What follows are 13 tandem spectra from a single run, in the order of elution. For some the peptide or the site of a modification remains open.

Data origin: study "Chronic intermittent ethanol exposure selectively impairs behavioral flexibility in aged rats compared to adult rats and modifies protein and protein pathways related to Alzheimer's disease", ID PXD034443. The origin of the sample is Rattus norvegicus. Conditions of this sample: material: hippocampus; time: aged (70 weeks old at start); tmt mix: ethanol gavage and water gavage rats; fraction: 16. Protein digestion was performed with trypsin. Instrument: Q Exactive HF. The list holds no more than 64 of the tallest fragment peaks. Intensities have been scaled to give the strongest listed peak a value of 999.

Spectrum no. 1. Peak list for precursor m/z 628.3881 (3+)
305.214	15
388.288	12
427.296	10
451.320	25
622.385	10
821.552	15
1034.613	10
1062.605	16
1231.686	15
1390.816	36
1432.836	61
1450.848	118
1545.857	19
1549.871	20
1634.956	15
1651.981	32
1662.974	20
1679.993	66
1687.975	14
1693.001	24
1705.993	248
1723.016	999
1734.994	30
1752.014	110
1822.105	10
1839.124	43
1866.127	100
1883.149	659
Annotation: 451.320 is y1 +K(+304.21) | 821.552 is y4 +TLR | 1062.605 is b4 | 1432.836 is b7 +TLR | 1034.613 is a4 | 622.385 is prec-H2O^3 | 1883.149 is prec | 305.214 is cleaved tag
Ranked matches:
1) (+304.21)-K(+304.21)SSETLRK(+304.21) plus a sodium ion in place of a proton (+21.982 Da), site not determined (less likely, 35%)
2) none of these (more likely than not, 65%)

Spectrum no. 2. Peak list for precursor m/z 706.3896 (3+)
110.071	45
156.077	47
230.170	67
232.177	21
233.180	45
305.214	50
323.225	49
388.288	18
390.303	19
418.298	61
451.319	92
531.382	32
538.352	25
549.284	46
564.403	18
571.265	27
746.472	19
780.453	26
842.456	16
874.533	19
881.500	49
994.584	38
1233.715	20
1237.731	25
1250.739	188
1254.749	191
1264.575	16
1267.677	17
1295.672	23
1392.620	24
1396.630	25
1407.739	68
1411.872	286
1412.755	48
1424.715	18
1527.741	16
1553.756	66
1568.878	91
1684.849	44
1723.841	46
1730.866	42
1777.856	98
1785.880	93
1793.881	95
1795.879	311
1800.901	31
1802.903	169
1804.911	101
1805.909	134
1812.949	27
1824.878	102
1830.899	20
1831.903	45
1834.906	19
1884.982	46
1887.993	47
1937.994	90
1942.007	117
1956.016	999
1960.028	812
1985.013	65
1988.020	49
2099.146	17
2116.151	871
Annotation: 451.319 is y1 +K(+304.21) | 564.403 is y2 +I | 1568.878 is y7 | 842.456 is y8^2 +D | 549.284 is b2 +(+304.21)-ED | 1295.672 is b5 +K(+304.21)YE(+21.98) | 1424.715 is b6 +E | 1553.756 is b7 +E | 1267.677 is a5 | 305.214 is cleaved tag
Ranked matches:
1) (+304.21)-EDK(+304.21)YEEEIK(+304.21), carrying a sodium ion in place of a proton (+21.982 Da) at an undetermined site (about even, 40%)
2) none of these (about even, 60%)

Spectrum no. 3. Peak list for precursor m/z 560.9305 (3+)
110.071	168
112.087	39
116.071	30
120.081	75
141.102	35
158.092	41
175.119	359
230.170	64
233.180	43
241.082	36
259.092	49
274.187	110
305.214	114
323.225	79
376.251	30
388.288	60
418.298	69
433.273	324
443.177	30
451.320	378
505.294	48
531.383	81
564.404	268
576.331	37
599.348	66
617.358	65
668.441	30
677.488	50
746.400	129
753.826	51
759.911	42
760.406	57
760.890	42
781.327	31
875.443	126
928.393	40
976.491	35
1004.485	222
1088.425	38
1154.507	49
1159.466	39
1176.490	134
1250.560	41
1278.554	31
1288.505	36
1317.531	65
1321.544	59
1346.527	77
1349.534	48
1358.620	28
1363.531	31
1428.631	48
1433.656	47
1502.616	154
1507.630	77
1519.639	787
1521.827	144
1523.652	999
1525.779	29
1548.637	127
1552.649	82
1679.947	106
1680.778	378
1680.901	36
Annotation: -
Ranked matches: no reliable match

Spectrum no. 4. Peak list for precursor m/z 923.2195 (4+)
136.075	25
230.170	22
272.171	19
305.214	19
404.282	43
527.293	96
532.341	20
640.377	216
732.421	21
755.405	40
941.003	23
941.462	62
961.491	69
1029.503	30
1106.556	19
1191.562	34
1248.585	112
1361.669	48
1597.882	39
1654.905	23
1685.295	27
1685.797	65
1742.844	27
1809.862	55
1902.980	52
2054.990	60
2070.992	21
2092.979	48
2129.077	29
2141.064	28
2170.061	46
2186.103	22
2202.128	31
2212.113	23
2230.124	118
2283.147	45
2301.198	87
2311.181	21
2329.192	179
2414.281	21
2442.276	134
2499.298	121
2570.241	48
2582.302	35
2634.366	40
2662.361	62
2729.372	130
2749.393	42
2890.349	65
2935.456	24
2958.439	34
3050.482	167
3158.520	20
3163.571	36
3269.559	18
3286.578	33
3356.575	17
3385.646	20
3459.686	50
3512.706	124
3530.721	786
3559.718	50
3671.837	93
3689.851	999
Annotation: 272.171 is y2 +PR | 527.293 is y5 +PSA | 640.377 is y6 +L | 755.405 is y7 +D | 941.462 is y9 +GE | 1191.562 is y11 +YS | 1248.585 is y12 +G | 1361.669 is y13 +I | 1809.862 is y17 | 2092.979 is y20 +GPE | 2582.302 is y22 +GK(+304.21) | 2729.372 is y23 +F | 2958.439 is y25 +ND | 3158.520 is y27 +AE | 3286.578 is y28 +Q | 404.282 is b1 +(+304.21)-V | 532.341 is b2 +Q | 732.421 is b4 +AE | 961.491 is b6 +ND | 1597.882 is b9 +FGK(+304.21) | 1654.905 is b10 +G | 941.003 is b12^2 +PE | 2129.077 is b14 +PE(+21.98) | 2230.124 is b15 +T | 2329.192 is b16 +V | 2442.276 is b17 +I | 2499.298 is b18 +G | 2662.361 is b19 +Y | 2749.393 is b20 +S | 2935.456 is b22 +GE | 3050.482 is b23 +D | 3163.571 is b24 +L | 3269.559 is y28-NH3 | 2212.113 is b15-H2O | 1106.556 is b15-H2O^2 | 2311.181 is b16-H2O | 2202.128 is a15 | 2301.198 is a16 | 2414.281 is a17 | 2634.366 is a19 | 3689.851 is prec | 136.075 is imm(Y) | 305.214 is cleaved tag
Ranked matches:
1) (+304.21)-VQAENDFGK(+304.21)GPEPETVIGYSGEDLPSAPR with a sodium ion in place of a proton (+21.982 Da); the site is not settled (highly likely, 90%)
Taxon: Rattus norvegicus

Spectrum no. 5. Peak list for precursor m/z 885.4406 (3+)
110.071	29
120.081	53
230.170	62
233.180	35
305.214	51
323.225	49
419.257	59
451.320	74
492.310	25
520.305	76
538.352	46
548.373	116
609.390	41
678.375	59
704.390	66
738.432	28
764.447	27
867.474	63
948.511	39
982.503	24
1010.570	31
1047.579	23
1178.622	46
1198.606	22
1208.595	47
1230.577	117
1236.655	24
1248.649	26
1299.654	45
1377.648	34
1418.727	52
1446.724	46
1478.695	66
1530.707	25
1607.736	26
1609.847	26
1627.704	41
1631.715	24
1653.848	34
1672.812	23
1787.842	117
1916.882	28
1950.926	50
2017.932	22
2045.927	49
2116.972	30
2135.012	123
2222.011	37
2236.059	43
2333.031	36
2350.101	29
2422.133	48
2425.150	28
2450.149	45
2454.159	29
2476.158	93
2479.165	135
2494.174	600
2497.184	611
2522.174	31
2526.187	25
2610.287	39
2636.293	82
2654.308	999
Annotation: 451.320 is y1 +K(+304.21) | 538.352 is y2 +S | 609.390 is y3 +A | 738.432 is y4 +E | 867.474 is y5 +E | 982.503 is y6 +D | 1230.577 is y8 +PE(+21.98) | 1377.648 is y9 +F | 1478.695 is y10 +T | 1607.736 is y11 +E | 1950.926 is y14 +PFV | 2135.012 is y16 +PS | 2236.059 is y17 +T | 419.257 is b1 +(+304.21)-N | 520.305 is b2 +T | 704.390 is b4 +PS | 948.511 is b6 +PF | 1047.579 is b7 +V | 1672.812 is b12 | 1787.842 is b13 +D | 1916.882 is b14 +E | 2045.927 is b15 +E | 2116.972 is b16 +A | 492.310 is a2 | 2017.932 is a15 | 2654.308 is prec | 120.081 is imm(F) | 305.214 is cleaved tag
Ranked matches:
1) (+304.21)-NTPSPFVETFPEDEEASK(+304.21) with a sodium ion in place of a proton (+21.982 Da) (unlocalised) (highly likely, 90%)
Taxon: Rattus norvegicus

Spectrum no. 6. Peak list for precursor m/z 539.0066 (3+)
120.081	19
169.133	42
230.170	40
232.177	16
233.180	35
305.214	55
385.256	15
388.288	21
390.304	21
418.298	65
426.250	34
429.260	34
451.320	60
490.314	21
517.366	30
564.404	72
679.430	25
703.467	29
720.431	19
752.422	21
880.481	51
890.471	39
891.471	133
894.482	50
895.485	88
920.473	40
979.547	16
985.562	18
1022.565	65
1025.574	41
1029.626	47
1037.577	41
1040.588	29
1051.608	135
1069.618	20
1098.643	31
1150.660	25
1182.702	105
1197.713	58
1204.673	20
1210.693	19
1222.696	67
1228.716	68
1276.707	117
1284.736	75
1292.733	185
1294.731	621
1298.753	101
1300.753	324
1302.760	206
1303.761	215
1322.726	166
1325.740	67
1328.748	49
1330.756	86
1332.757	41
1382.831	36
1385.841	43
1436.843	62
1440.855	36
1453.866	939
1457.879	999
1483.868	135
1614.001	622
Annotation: 451.320 is y1 +K(+304.21) | 564.404 is y2 +L | 985.562 is y6 | 1098.643 is y7 +L | 1197.713 is y8 +V | 418.298 is b1 +(+304.21)-I | 517.366 is b2 +V | 1051.608 is b7 | 390.304 is a1 | 305.214 is cleaved tag
Ranked matches:
1) (+304.21)-IVLNGIDLK(+304.21) plus a sodium ion in place of a proton (+21.982 Da), site not determined (about even, 40%)
2) none of these (about even, 60%)

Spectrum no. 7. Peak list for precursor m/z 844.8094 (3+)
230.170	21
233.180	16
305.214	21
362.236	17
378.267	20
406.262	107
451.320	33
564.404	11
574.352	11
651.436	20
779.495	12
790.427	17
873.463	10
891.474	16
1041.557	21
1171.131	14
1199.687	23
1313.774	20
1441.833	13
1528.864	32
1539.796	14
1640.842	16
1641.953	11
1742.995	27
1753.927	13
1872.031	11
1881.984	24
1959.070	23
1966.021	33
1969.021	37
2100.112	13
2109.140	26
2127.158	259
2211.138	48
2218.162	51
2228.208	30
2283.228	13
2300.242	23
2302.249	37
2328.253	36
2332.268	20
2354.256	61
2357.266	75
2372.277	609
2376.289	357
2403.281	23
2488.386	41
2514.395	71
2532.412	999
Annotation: -
Ranked matches: not identified

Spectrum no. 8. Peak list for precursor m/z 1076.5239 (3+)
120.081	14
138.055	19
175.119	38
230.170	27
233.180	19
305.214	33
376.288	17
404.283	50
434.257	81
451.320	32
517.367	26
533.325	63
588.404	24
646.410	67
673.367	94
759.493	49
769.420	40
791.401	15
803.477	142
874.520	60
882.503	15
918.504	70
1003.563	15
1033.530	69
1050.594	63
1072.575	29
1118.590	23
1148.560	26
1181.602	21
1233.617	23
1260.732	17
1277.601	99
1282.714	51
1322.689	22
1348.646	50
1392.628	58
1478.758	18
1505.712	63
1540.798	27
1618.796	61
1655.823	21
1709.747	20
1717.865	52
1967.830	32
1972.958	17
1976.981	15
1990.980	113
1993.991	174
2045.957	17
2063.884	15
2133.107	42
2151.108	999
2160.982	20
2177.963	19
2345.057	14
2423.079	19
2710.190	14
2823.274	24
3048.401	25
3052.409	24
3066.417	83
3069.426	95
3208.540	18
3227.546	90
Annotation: 451.320 is y1 +K(+304.21) | 769.420 is y4 +GTC(+57.02) | 882.503 is y5 +I | 1050.594 is y7 +PA | 1260.732 is y9 +PL | 404.283 is b1 +(+304.21)-V | 517.367 is b2 +L | 588.404 is b3 +A | 1181.602 is b8 | 1709.747 is b12 | 1967.830 is b14 +EE | 2177.963 is b16 +PL | 376.288 is a1 | 3227.546 is prec | 120.081 is imm(F) | 305.214 is cleaved tag
Ranked matches:
1) (+304.21)-VLATDFDDEFDDEEPLPAIGTC(+57.02)K(+304.21) plus a sodium ion in place of a proton (+21.982 Da), site not determined (about even, 40%)
2) none of these (about even, 60%)

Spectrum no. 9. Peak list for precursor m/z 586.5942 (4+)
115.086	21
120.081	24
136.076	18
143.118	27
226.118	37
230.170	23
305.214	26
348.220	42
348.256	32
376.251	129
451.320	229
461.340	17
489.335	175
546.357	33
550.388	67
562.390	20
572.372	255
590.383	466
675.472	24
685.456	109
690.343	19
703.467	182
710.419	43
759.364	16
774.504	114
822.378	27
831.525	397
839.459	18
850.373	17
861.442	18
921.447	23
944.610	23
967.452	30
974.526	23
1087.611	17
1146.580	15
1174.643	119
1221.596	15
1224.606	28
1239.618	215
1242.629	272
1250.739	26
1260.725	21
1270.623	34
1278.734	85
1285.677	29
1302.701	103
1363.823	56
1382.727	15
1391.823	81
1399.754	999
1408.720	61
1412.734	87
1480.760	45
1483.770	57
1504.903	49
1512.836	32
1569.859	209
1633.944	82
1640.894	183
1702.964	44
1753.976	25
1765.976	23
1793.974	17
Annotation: 451.320 is y1 +K(+304.21) | 550.388 is y2 +V | 710.419 is y3 +C(+57.02) | 861.442 is y4 +E(+21.98) | 974.526 is y5 +I | 1087.611 is y6 +I | 1174.643 is y7 +S | 1302.701 is y8 +Q | 1399.754 is y9 +P | 1512.836 is y10 +I | 1569.859 is y11 +G | 1640.894 is y12 +A | 1753.976 is y13 +I | 376.251 is b1 +(+304.21)-A | 489.335 is b2 +I | 590.383 is b3 +T | 703.467 is b4 +I | 774.504 is b5 +A | 831.525 is b6 +G | 944.610 is b7 +I | 1633.944 is b13 | 1793.974 is b14 +C(+57.02) | 1285.677 is y8-NH3 | 1382.727 is y9-NH3 | 572.372 is b3-H2O | 685.456 is b4-H2O | 348.256 is a1 | 461.340 is a2 | 562.390 is a3 | 675.472 is a4 | 1765.976 is a14 | 226.118 is int(PQ) | 690.343 is int(PQSIIE(+21.98)) | 305.214 is cleaved tag
Ranked matches:
1) (+304.21)-AITIAGIPQSIIEC(+57.02)VK(+304.21) plus a sodium ion in place of a proton (+21.982 Da), site not determined (highly likely, 90%)

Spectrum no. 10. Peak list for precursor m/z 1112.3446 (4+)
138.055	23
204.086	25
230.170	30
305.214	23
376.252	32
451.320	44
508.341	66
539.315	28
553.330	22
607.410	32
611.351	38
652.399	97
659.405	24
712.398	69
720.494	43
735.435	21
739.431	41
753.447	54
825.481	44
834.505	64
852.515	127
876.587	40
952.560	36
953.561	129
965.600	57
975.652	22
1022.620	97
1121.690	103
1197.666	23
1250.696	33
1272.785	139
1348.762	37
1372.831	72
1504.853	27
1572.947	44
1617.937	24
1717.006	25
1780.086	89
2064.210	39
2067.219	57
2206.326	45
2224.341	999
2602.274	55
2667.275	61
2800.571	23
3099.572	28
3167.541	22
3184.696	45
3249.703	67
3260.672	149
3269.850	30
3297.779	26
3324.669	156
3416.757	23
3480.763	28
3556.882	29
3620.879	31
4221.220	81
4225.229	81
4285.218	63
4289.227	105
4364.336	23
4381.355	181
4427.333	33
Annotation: 451.320 is y1 +K(+304.21) | 611.351 is y2 +C(+57.02) | 712.398 is y3 +T | 825.481 is y4 +L | 1197.666 is y7 +LMQ | 2667.275 is y21 | 3099.572 is y22 +K(+304.21) | 376.252 is b1 +(+304.21)-A | 539.315 is b2 +Y | 652.399 is b3 +L | 753.447 is b4 +T | 852.515 is b5 +V | 965.600 is b6 +L | 1022.620 is b7 +G | 1121.690 is b8 +V | 1780.086 is b11 +PEK(+304.21) | 1348.762 is b20^2 | 3249.703 is b25 | 735.435 is b4-H2O | 834.505 is b5-H2O | 659.405 is int(PEK(+304.21)) | 305.214 is cleaved tag
Ranked matches:
1) (+304.21)-AYLTVLGVPEK(+304.21)PQISGFSSP(+15.99)VMEGDLMQLTC(+57.02)K(+304.21), carrying a sodium ion in place of a proton (+21.982 Da) at an undetermined site (less likely, 15%)
2) (+304.21)-AYLTVLGVPEK(+304.21)P(+15.99)QISGFSSPVMEGDLMQLTC(+57.02)K(+304.21) with a sodium ion in place of a proton (+21.982 Da); the site is not settled (less likely, 15%)
3) (+304.21)-AYLTVLGVPEK(+304.21)PQISGFSSPVM(+15.99)EGDLMQLTC(+57.02)K(+304.21) + a sodium ion in place of a proton (+21.982 Da) (site open) (less likely, 15%)
4) none of these (about even, 55%)

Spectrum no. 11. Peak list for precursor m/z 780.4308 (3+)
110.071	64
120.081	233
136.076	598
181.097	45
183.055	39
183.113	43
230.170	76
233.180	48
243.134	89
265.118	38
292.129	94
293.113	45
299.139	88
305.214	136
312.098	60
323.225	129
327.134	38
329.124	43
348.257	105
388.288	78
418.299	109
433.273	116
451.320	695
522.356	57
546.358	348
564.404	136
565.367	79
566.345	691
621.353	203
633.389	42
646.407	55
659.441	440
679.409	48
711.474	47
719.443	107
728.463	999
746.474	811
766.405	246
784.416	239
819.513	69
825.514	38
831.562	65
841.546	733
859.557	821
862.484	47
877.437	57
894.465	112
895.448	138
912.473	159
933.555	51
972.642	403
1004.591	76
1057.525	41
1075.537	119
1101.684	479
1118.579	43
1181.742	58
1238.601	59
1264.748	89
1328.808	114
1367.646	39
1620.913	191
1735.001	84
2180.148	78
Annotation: 451.320 is y1 +K(+304.21) | 566.345 is y2 +D | 784.416 is y3 +W(+31.99) | 912.473 is y4 +Q | 1075.537 is y5 +Y | 1238.601 is y6 +Y | 1367.646 is y7 +E | 433.273 is b2 +(+304.21)-GA | 546.358 is b3 +L | 659.441 is b4 +L | 746.474 is b5 +S | 859.557 is b6 +L | 972.642 is b7 +I | 1101.684 is b8 +E | 1264.748 is b9 +Y | 766.405 is y3-H2O | 894.465 is y4-H2O | 895.448 is y4-NH3 | 1057.525 is y5-H2O | 728.463 is b5-H2O | 841.546 is b6-H2O | 831.562 is a6 | 243.134 is int(IE) | 265.118 is int(EY-CO) | 292.129 is int(YQ) | 293.113 is int(EY) | 299.139 is int(YY-CO) | 327.134 is int(YY) | 136.076 is imm(Y) | 305.214 is cleaved tag
Ranked matches:
1) (+304.21)-GALLSLIEYYQW(+31.99)DK(+304.21) (highly likely, 90%)
Monoisotopic mass: 2338.2706 Da
Precursor mass error: -0.0 ppm
Backbone bonds with an ion: 12 of 13
Taxon: Rattus norvegicus

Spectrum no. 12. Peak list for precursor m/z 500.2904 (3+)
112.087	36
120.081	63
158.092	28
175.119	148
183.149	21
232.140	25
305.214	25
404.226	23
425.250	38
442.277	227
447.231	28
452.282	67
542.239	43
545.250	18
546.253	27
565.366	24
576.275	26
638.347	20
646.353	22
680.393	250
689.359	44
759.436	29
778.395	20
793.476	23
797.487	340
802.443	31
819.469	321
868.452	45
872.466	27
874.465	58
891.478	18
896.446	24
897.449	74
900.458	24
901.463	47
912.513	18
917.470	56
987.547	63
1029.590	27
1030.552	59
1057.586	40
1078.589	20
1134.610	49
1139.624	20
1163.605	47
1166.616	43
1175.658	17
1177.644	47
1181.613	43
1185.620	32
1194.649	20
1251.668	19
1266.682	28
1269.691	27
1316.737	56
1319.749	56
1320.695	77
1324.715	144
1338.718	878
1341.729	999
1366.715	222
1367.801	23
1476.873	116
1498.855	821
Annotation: 175.119 is y1 +R | 232.140 is y2 +G | 442.277 is y4 +PL | 819.469 is y7 +LLE(+21.98) | 452.282 is b1 +(+304.21)-F | 565.366 is b2 +L | 680.393 is b3 +D | 793.476 is b4 +L | 1057.586 is b6 +LE(+21.98) | 158.092 is y1-NH3 | 425.250 is y4-NH3 | 576.275 is y5-NH3 | 689.359 is y6-NH3 | 802.443 is y7-NH3 | 917.470 is y8-NH3 | 1030.552 is y9-NH3 | 1029.590 is a6 | 1498.855 is prec | 112.087 is imm(R-NH3) | 120.081 is imm(F) | 305.214 is cleaved tag
Ranked matches:
1) (+304.21)-FLDLLEPLGR with a sodium ion in place of a proton (+21.982 Da) (unlocalised) (highly likely, 90%)

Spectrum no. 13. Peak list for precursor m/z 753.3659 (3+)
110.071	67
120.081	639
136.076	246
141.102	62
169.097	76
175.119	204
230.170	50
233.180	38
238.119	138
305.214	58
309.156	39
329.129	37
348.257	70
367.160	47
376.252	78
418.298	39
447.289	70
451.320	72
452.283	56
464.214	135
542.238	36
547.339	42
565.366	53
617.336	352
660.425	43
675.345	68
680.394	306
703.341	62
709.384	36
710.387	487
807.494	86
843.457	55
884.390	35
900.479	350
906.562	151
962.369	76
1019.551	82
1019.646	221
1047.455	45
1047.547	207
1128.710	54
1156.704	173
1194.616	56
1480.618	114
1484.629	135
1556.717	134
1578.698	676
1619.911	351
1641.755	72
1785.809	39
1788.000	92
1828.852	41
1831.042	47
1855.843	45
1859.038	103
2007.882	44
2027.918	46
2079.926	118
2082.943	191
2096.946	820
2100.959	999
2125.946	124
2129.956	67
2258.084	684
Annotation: 175.119 is y1 +R | 617.336 is y6 | 1578.698 is y13 | 452.283 is b1 +(+304.21)-F | 565.366 is b2 +L | 680.394 is b3 +D | 843.457 is b4 +Y | 900.479 is b5 +G | 1047.547 is b6 +F | 1194.616 is b7 +F | 1641.755 is b10 +YFD(+21.98) | 1785.809 is b12 +GS | 884.390 is y8-NH3 | 1047.455 is y9-NH3 | 1019.551 is a6 | 2258.084 is prec | 120.081 is imm(F) | 136.076 is imm(Y) | 305.214 is cleaved tag
Ranked matches:
1) (+304.21)-FLDYGFFYFDGSAVQR with a sodium ion in place of a proton (+21.982 Da) (unlocalised) (highly likely, 90%)
Taxon: Rattus norvegicus